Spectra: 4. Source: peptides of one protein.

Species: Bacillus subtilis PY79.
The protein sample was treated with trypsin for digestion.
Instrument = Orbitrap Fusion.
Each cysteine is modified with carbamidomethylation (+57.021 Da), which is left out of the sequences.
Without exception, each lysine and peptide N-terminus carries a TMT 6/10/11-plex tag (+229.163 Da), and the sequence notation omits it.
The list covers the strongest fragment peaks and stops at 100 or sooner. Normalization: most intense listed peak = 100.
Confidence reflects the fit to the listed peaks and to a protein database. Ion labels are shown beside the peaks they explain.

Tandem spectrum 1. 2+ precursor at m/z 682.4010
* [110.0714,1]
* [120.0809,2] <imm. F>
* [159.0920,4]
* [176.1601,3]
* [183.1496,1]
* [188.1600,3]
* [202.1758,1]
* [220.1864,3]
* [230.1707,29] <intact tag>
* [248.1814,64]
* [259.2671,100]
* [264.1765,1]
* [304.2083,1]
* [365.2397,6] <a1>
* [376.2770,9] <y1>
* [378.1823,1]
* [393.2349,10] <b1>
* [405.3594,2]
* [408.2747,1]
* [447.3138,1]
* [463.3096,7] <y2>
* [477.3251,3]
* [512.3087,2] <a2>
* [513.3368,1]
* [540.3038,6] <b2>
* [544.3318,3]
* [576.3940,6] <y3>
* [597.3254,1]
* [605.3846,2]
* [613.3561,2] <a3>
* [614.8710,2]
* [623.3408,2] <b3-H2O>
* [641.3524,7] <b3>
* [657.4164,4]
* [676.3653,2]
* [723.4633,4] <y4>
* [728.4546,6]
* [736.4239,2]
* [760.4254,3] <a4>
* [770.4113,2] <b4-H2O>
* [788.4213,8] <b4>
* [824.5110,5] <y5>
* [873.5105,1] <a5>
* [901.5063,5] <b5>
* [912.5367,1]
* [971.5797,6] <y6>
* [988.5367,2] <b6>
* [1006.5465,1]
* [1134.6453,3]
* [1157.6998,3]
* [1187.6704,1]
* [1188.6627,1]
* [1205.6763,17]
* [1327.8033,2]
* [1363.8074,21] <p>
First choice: YFTFLSK
Probability correct: 90%

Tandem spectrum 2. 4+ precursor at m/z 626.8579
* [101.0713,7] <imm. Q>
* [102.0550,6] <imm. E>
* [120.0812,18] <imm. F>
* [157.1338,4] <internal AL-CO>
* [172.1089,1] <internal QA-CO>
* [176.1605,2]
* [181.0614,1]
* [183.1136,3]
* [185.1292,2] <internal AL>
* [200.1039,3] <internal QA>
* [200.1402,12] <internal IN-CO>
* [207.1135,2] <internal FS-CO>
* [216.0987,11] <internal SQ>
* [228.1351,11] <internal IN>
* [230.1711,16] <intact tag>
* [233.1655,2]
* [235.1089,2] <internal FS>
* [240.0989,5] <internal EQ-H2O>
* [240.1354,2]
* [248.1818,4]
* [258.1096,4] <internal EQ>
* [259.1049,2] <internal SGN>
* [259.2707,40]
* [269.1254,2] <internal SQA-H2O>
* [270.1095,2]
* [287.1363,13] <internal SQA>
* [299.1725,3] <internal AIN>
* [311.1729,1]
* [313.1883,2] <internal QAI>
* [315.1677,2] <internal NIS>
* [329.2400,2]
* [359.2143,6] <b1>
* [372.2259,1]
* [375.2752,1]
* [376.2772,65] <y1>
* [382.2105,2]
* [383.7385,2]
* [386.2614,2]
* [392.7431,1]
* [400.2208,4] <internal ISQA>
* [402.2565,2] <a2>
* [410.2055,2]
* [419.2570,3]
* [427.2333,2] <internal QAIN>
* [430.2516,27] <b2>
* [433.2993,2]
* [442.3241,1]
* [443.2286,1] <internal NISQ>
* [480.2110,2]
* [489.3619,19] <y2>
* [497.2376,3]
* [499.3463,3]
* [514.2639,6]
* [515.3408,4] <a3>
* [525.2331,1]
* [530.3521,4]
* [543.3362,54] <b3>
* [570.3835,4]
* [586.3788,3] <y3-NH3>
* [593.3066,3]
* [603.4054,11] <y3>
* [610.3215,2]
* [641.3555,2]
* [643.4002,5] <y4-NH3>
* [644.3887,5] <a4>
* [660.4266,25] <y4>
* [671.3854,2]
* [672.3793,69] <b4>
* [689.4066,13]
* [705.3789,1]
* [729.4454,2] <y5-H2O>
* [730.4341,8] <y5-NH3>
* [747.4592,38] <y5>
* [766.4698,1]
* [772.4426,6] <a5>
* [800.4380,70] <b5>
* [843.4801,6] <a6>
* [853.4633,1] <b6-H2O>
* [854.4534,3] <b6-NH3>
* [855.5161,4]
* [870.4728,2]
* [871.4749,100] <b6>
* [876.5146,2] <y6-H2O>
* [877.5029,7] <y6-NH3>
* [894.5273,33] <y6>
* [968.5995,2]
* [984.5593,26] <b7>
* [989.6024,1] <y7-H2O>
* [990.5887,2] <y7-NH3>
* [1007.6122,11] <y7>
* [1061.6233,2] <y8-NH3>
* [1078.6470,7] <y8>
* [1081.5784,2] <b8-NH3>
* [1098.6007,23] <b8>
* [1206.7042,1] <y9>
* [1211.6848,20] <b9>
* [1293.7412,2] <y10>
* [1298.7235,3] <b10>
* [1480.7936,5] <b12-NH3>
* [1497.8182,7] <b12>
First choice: EALEQAINISQALFSGNIK
Probability correct: 99%

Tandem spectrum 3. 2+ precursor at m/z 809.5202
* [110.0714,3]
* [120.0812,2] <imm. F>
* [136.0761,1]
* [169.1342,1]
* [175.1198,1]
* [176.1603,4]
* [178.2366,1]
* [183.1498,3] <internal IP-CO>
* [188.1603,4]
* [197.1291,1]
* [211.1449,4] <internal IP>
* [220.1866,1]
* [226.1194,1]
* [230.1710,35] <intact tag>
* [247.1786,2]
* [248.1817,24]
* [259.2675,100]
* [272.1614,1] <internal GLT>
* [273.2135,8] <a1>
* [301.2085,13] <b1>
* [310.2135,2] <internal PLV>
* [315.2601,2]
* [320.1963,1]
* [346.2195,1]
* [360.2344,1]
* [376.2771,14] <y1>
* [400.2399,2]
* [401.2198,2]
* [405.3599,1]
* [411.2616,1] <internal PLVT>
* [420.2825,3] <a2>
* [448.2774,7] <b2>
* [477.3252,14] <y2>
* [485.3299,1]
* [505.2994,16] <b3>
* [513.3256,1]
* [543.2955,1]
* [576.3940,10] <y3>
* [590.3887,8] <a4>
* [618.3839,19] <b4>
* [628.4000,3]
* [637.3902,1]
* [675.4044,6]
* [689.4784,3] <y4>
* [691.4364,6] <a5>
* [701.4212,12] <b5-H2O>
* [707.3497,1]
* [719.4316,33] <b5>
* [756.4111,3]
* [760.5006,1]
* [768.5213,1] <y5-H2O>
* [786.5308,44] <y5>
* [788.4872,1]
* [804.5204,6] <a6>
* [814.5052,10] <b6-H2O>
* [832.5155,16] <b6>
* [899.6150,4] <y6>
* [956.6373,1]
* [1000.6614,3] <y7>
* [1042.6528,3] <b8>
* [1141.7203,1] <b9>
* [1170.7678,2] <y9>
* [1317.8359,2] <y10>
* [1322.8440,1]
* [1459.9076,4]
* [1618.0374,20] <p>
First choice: AFGLTIPLVTK
Probability correct: 99%

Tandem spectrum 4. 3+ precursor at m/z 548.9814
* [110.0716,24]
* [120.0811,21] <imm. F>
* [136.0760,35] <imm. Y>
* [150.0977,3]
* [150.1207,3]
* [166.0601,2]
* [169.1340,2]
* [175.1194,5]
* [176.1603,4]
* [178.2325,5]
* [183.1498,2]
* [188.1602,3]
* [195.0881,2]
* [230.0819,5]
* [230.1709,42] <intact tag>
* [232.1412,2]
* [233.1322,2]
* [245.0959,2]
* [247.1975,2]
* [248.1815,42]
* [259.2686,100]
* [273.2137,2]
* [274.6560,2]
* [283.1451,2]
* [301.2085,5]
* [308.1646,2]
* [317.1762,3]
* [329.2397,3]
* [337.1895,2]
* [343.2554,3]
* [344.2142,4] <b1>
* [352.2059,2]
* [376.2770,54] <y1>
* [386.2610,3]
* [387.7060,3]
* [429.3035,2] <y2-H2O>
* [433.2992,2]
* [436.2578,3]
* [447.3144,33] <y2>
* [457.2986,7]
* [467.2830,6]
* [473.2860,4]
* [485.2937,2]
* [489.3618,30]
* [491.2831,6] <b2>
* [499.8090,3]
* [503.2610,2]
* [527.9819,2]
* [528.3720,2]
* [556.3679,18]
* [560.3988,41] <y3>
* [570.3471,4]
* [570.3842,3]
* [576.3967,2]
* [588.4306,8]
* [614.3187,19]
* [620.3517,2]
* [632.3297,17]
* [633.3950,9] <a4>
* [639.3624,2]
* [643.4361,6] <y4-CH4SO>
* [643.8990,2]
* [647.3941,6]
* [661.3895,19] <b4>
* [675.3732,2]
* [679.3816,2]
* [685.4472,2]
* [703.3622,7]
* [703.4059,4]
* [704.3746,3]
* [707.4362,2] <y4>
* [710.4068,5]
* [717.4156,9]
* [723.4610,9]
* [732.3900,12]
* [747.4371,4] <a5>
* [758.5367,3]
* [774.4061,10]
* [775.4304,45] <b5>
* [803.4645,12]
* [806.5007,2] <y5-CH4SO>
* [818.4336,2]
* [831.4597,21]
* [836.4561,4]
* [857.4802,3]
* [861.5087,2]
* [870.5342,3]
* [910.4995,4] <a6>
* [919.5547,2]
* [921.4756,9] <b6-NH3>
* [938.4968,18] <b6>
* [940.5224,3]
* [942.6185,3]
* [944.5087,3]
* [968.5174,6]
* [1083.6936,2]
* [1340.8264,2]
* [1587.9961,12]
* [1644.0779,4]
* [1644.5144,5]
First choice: NFGINYM(+15.99)LAK
Probability correct: 90%
Probable co-eluting peptide: GPTM(+15.99)AAFYALK (3+, m/z 548.65): 485.2937 b3, 489.3618 y2, 632.3297 b4, 703.3622 b5, 723.4610 y4, 774.4061 b6, 870.5342 y5

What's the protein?
Tyrosine--tRNA ligase 1 (tyrS1, P22326).

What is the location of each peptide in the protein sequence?
NFGINYMLAK (143-152), AFGLTIPLVTK (217-227), YFTFLSK (271-277), EALEQAINISQALFSGNIK (312-330).

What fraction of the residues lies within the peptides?
11%, that is 47 of 422 residues.